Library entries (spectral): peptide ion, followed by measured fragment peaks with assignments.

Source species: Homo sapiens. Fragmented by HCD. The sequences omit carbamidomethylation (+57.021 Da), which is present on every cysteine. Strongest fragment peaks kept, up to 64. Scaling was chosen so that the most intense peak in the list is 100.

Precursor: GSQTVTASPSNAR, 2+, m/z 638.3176
803.400 : 100 "y8"
631.315 : 33 "y6"
702.353 : 27 "y7"
902.469 : 24 "y9"
544.284 : 23 "y5"
356.156 : 22 "b4-H2O"
455.225 : 17 "b5-H2O"
1003.519 : 16 "y10"
374.167 : 11 "b4"
129.102 : 6
223.107 : 6
785.389 : 5 "y8-H2O"
255.108 : 5 "b3-H2O"
427.230 : 5
212.104 : 5 "QT-H2O internal"
410.203 : 4
175.119 : 4 "y1"
299.135 : 4 "PSN internal"
273.119 : 4 "b3"
437.214 : 4
438.203 : 4
327.166 : 4
557.280 : 4 "y11-H2O++"
338.146 : 3
473.236 : 3 "b5"
527.261 : 3 "y5-NH3"
230.114 : 3 "QT internal"
445.240 : 3 "a5"
428.220 : 3
759.370 : 3
420.188 : 3
173.129 : 3 "TV-CO internal"
629.313 : 3 "precursor-H2O++"
614.293 : 3 "y6-NH3"
329.145 : 2
240.134 : 2
528.249 : 2
201.123 : 2 "TV internal"
246.156 : 2 "y2"
556.273 : 2 "b6-H2O"
309.157 : 2
548.277 : 2
213.087 : 2
610.304 : 2
145.061 : 1 "b2"
620.302 : 1
110.072 : 1
510.230 : 1
884.449 : 1
127.051 : 1 "b2-H2O"
129.066 : 1
183.113 : 1 "TV-H2O internal"
147.113 : 1
609.302 : 1
185.092 : 1 "SP internal"
216.098 : 1 "SQ internal"
311.172 : 1
130.087 : 1
457.749 : 1
697.322 : 1
143.118 : 1
301.151 : 1
258.144 : 1
198.088 : 1 "SQ-H2O internal"
Conf.: secure